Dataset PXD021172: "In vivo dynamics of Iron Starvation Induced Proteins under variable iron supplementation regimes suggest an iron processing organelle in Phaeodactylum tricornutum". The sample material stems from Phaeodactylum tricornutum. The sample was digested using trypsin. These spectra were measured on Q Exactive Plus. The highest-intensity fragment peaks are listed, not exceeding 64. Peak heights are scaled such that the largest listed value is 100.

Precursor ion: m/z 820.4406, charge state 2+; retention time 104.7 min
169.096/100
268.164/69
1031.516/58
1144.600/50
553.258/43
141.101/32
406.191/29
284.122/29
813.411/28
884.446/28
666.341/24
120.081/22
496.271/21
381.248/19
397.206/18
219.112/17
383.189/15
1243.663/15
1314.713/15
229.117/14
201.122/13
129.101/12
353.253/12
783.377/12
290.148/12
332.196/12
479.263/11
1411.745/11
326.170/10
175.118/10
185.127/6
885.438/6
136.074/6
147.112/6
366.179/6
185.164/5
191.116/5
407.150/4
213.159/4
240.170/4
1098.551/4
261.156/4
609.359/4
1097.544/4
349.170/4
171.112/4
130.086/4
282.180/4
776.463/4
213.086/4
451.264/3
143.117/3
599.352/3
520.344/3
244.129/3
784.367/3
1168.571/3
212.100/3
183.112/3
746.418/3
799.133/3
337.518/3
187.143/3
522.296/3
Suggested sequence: IDPAVLFAFLFGSDK (secure)
PTMs: none
Theoretical neutral mass: 1638.8657 Da
Precursor mass error: +0.5 ppm
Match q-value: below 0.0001
Species: Phaeodactylum tricornutum
Neutral mass: 1638.867 Da
Fragment matches:
| m/z | ion |
|---|---|
| 120.081 | F immonium |
| 129.101 | y(1)-H2O |
| 130.086 | y(1)-NH3 |
| 141.101 | internal PA-CO |
| 143.117 | internal AV-CO |
| 147.112 | y(1) |
| 169.096 | internal PA |
| 171.112 | internal AV |
| 185.164 | internal VL-CO |
| 191.116 | internal FA-CO |
| 201.122 | a(2) |
| 213.086 | internal DP |
| 213.159 | internal VL |
| 219.112 | internal FA |
| 229.117 | b(2) |
| 244.129 | y(2)-H2O |
| 261.156 | internal LF |
| 268.164 | internal PAV |
| 284.122 | internal DPA |
| 326.170 | b(3) |
| 332.196 | internal LFA |
| 349.170 | y(3) |
| 366.179 | internal FAF |
| 381.248 | internal PAVL |
| 383.189 | internal DPAV |
| 397.206 | b(4) |
| 406.191 | y(4) |
| 479.263 | internal LFAF |
| 496.271 | b(5) |
| 553.258 | y(5) |
| 599.352 | internal PAVLFA |
| 609.359 | b(6) |
| 666.341 | y(6) |
| 813.411 | y(7) |
| 884.446 | y(8) |
| 1031.516 | y(9) |
| 1144.600 | y(10) |
| 1243.663 | y(11) |
| 1314.713 | y(12) |
| 1411.745 | y(13) |